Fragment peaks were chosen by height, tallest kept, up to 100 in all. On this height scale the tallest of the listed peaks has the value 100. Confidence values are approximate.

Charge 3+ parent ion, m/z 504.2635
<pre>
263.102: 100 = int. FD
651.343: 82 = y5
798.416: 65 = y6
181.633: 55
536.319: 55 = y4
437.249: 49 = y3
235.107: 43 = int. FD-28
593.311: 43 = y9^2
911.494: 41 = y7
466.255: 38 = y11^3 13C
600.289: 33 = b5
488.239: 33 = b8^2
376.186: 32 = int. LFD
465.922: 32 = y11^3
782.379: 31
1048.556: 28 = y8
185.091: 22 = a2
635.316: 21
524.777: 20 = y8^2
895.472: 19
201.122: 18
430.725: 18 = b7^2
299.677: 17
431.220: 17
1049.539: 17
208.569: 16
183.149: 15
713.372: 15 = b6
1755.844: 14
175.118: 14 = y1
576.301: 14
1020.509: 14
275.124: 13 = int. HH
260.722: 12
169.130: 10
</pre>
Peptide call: DPIHHLFDVYVR [near certain]
Chemical formula: C71H103N19O18 | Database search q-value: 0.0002 | Residues whose order the peaks leave open: P2-I3, Y10-V11

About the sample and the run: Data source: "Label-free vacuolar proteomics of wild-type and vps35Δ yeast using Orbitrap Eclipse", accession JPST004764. Organism of origin: Saccharomyces cerevisiae. Sample conditions: strain: BY4741; material: isolated vacuoles; genotype: wild type; time: stationary phase. Proteins were digested with trypsin. Peptides were fragmented with HCD and the spectra were recorded on Orbitrap Eclipse.